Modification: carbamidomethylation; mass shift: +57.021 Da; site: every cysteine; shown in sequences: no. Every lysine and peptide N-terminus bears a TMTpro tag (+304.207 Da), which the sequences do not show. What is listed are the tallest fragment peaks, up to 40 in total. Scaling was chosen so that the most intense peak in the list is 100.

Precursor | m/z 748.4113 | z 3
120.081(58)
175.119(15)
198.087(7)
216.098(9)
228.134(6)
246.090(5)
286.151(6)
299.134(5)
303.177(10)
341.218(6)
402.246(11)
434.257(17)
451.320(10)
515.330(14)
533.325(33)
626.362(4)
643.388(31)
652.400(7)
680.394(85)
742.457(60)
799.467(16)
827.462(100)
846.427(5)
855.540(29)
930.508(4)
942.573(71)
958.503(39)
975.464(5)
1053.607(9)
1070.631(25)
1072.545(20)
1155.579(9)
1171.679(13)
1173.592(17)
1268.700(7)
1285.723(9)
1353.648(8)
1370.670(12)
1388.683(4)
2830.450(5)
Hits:
1. EVFFMNTQSIVQLVQR (confidence 99%)
Chemical formula: C95[13C]7H164N24[15N]2O28S
Error: +0.7 ppm
Share of listed intensity explained: 95%
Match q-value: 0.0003
Organism: Rattus norvegicus
Neutral mass: 2242.212 Da
Peak identities: 175.119 is y_1; 303.177 is y_2; 402.246 is y_3; 515.330 is y_4; 643.388 is y_5; 742.457 is y_6; 855.540 is y_7; 942.573 is y_8; 1070.631 is y_9; 1171.679 is y_10; 1285.723 is y_11; 434.257 is b_1; 533.325 is b_2; 680.394 is b_3; 827.462 is b_4; 958.503 is b_5; 1072.545 is b_6; 1173.592 is b_7; 1388.683 is b_9; 286.151 is y_2-NH3; 626.362 is y_5-NH3; 1053.607 is y_9-NH3; 1268.700 is y_11-NH3; 1155.579 is b_7-H2O; 1370.670 is b_9-H2O; 652.400 is a_3; 799.467 is a_4; 930.508 is a_5; 198.087 is int. NT-H2O; 216.098 is int. NT; 228.134 is int. VQ; 246.090 is int. MN; 341.218 is int. IVQ; 120.081 is immonium F

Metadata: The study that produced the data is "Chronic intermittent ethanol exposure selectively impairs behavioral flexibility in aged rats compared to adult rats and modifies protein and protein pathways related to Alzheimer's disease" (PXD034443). Organism: Rattus norvegicus. The sample: material: hippocampus; time: aged (70 weeks old at start); tmt mix: ethanol gavage and water gavage rats; fraction: 18. Digestion of the proteins employed trypsin. The mass spectrometer used for acquisition was Q Exactive HF.